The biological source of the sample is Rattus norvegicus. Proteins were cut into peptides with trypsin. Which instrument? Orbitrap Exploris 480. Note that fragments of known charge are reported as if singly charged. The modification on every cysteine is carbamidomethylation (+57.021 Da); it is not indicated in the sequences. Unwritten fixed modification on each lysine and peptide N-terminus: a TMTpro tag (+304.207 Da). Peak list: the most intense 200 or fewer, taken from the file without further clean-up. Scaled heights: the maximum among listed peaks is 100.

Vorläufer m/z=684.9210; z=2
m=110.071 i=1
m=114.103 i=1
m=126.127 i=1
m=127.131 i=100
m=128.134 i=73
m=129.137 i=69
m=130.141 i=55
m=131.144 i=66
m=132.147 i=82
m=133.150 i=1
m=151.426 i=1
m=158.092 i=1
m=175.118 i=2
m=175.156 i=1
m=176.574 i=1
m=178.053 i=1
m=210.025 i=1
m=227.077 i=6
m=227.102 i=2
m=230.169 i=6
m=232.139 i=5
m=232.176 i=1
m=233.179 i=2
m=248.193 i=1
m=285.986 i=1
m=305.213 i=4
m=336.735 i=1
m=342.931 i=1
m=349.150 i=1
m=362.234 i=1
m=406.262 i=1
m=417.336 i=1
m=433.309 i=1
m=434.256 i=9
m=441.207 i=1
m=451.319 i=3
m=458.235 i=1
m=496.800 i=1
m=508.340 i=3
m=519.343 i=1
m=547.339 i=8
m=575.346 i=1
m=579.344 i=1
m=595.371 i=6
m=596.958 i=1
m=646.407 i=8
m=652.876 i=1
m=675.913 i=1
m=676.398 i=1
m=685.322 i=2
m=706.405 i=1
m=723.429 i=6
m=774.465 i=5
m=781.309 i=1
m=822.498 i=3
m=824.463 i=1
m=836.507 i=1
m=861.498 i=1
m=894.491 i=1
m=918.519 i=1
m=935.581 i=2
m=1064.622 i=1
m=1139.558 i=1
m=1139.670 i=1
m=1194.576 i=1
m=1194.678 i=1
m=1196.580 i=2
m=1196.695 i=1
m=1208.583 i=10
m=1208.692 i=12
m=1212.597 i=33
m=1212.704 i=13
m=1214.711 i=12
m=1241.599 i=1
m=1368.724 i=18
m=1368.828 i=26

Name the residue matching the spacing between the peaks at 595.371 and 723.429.
They sit 128.058 apart, and that matches glutamine (Q) (residue mass 128.059).

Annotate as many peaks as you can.
451.32 [y_1 +K]; 508.34 [y_2 +G]; 595.37 [y_3 +S]; 723.43 [y_4 +Q]; 822.50 [y_5 +V]; 935.58 [y_6 +L]; 434.26 [b_1 +E]; 547.34 [b_2 +L]; 646.41 [b_3 +V]; 774.47 [b_4 +Q]; 861.50 [b_5 +S]; 918.52 [b_6 +G]; 433.31 [y_1-18]; 706.41 [y_4-17]; 406.26 [a_1]; 519.34 [a_2]; 675.91 [precursor-18(2+)]; 676.40 [precursor-17(2+)]; 1368.83 [precursor]; 305.21 [whole tag]; 126.13 [tag reporter]; 127.13 [tag reporter]; 128.13 [tag reporter]; 129.14 [tag reporter]; 130.14 [tag reporter]; 131.14 [tag reporter]; 132.15 [tag reporter]; 133.15 [tag reporter]

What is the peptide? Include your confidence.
{"ELVQSGK": "near certain, 99%"}

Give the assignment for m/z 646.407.
The peak at m/z 646.407 is assigned to b_3, which represents the first 3 residues (ELV), charge 1+.

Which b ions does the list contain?
b1, b2, b3, b4, b5 and b6.

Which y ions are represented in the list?
y1, y2, y3, y4, y5 and y6.

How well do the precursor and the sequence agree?
Since the calculated m/z is 684.9208, the error works out to +0.4 ppm.